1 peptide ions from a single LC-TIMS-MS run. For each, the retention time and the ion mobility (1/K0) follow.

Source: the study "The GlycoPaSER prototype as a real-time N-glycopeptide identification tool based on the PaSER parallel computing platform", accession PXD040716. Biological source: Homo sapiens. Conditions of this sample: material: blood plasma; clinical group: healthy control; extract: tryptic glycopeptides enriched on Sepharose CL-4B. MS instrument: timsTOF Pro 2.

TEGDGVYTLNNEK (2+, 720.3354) RT 9.7 min; 1/K0 = 0.960